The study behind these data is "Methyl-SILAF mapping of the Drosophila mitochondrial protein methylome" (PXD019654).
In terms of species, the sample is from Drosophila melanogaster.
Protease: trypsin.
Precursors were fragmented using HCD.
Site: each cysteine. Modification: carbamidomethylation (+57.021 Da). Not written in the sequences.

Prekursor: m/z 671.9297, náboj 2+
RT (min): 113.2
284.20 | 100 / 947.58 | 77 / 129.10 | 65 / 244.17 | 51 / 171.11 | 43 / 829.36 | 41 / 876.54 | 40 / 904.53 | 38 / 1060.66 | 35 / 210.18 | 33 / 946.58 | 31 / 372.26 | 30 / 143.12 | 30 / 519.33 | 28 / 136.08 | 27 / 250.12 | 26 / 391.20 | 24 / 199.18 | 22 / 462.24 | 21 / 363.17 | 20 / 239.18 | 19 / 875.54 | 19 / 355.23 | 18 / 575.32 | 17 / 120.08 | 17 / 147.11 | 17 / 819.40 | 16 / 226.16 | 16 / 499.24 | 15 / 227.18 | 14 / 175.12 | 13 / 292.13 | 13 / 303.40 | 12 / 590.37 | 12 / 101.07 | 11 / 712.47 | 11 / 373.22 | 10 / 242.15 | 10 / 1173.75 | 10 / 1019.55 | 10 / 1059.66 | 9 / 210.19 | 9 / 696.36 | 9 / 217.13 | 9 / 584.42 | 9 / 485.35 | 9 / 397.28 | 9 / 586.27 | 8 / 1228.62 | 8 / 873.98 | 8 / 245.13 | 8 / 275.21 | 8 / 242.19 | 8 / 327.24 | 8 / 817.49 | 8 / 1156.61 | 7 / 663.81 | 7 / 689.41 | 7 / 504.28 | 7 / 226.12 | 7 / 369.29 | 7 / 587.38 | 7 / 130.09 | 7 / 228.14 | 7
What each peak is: {"147.11": "y1 +K", "244.17": "y2 +P", "372.26": "y3 +K", "485.35": "y4 +L", "584.42": "y5 +V", "712.47": "y6 +Q", "875.54": "y7 +Y", "946.58": "y8 +A", "1059.66": "y9 +I", "171.11": "b2 +GL", "284.20": "b3 +L", "397.28": "b4 +I", "129.10": "y1-H2O", "130.09": "y1-NH3", "226.16": "y2-H2O", "355.23": "y3-NH3", "143.12": "a2", "369.29": "a4", "363.17": "int. AYQ", "391.20": "int. YQV", "462.24": "int. AYQV", "504.28": "int. YQVL", "101.07": "imm. Q", "136.08": "imm. Y"}
Match: GLLIAYQVLKPK
Assignment confidence: confident
PTMs: none
Elemental formula: C65H111N15O15
Calculated monoisotopic mass: 1341.8384 Da
Precursor error: +4.8 ppm
Matched intensity: 47%
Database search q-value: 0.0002
Protein match: Neb-cGP, isoform A (Neb-cGP, Q9W2U8)
Residues: 35-46
Species: Drosophila melanogaster
Cleavage: one end was not made by the enzyme
Order not shown by the fragments: G1-L2